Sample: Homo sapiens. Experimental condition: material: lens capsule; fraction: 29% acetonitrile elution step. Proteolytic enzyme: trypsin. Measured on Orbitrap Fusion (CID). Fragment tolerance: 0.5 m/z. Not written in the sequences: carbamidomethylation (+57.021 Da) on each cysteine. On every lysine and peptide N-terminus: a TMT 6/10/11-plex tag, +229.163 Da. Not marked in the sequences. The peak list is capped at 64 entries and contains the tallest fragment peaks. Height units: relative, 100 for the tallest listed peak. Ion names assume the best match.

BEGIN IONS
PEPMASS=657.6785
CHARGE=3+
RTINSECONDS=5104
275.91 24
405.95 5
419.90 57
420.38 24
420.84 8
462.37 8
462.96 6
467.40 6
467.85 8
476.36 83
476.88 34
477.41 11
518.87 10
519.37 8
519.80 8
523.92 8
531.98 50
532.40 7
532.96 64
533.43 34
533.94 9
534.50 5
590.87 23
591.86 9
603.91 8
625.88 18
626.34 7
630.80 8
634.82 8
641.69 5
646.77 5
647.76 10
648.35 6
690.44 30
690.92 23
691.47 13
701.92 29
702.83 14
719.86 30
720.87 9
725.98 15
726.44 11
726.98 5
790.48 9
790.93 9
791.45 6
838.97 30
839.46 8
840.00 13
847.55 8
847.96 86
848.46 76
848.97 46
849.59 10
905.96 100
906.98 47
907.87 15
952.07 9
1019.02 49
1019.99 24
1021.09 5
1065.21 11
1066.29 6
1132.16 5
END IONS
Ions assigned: 275.91 is y2+ +TR, 590.87 is y5+ +AED, 719.86 is y6+ +E, 905.96 is y7+ +W, 1019.02 is y8+ +I, 1132.16 is y9+ +L, 634.82 is y10++ +H, 838.97 is b5+, 419.90 is b5++, 952.07 is b6+ +L, 476.36 is b6++, 1065.21 is b7+ +I, 532.96 is b7++, 690.44 is b9++ +WE, 725.98 is b10++ +A, 790.93 is b11++ +E, 847.96 is b12++ +D, 523.92 is b7-H2O++, 625.88 is b8++ or y10-H2O++, 701.92 is b4+ or y6-H2O+, 591.86 is y5+ M+1, 720.87 is y6+ M+1, 906.98 is y7+ M+1, 1019.99 is y8+ M+1, 1066.29 is b7+ M+1
Assignment: PFLDHLIWEAEDTR
Estimated confidence: 99%
PTMs: only the fixed ones
Formula: C88[13C]4H136N21[15N]O26
Calculated monoisotopic mass: 1970.0101 Da
Error: +1.8 ppm
Intensity explained: 59%
Species: Homo sapiens
Stretches of unproven order: P1-D4, T13-R14